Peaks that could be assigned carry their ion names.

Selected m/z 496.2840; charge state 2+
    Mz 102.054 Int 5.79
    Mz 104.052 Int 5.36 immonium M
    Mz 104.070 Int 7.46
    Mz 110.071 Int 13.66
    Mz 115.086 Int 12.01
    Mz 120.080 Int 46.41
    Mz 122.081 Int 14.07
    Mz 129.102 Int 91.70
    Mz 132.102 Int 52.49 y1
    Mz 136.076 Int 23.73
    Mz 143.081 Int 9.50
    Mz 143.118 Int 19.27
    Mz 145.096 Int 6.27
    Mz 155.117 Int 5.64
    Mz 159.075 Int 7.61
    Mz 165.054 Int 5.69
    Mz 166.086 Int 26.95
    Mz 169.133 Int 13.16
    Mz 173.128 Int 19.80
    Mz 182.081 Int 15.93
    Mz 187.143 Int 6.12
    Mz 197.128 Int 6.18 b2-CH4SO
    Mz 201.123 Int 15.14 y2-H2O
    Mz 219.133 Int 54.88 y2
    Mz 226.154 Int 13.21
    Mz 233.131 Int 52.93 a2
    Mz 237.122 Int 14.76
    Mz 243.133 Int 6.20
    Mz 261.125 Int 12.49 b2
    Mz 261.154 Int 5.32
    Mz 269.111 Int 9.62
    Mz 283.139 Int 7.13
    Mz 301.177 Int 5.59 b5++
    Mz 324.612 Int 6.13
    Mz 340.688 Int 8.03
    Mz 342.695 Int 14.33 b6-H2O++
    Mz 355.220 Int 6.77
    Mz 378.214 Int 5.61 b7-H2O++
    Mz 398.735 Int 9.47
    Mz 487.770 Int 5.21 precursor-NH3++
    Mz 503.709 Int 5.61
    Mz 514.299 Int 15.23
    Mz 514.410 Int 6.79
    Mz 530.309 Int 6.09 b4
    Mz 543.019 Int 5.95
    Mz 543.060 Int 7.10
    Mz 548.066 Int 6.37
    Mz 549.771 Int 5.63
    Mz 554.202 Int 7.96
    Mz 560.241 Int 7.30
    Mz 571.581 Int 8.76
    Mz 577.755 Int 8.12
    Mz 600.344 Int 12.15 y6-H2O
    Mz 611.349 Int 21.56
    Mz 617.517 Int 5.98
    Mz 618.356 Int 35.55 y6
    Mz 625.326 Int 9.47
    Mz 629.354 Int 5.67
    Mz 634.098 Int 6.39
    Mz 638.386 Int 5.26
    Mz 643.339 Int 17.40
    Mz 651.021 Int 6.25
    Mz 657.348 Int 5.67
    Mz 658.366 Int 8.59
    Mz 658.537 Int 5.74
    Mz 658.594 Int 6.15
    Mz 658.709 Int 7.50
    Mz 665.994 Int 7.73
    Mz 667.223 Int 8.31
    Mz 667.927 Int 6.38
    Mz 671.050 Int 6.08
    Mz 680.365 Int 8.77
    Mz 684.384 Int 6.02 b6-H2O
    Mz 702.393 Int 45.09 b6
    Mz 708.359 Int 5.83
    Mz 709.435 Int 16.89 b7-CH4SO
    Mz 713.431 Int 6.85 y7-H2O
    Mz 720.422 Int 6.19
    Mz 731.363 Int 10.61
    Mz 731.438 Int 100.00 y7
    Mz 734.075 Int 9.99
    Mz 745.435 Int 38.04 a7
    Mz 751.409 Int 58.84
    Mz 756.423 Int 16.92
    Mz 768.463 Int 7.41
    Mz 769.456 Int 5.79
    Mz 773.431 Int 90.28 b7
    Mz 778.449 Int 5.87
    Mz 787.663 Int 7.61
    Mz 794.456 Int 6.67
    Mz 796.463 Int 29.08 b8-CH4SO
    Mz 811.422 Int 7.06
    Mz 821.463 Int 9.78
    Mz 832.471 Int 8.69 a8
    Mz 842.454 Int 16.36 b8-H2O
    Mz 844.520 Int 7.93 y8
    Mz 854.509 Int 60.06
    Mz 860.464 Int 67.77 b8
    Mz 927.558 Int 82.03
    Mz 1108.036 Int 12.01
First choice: M(+15.99)IIRATASL, 0.99
Modified residues: oxidation on M1 | Molecular formula: C42H78N12O13S | Matched intensity: 42% | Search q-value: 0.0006 | Protein match: E3 ubiquitin-protein ligase RNF130 (RNF130, Q86XS8) | Measured neutral mass: 990.553 Da

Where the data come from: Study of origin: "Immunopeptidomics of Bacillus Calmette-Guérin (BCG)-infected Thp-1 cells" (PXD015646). The sample: organism: Homo sapiens infected with Mycobacterium bovis BCG; strain: THP-1; material: macrophage-like cells (PMA-differentiated); treatment: infection with BCG-GFP; extract: HLA class I-bound peptides (W6/32 immunoprecipitation); fraction: pooled odd HPLC fractions. The experiment did not involve protease digestion of the sample. Instrument: Orbitrap Fusion Lumos.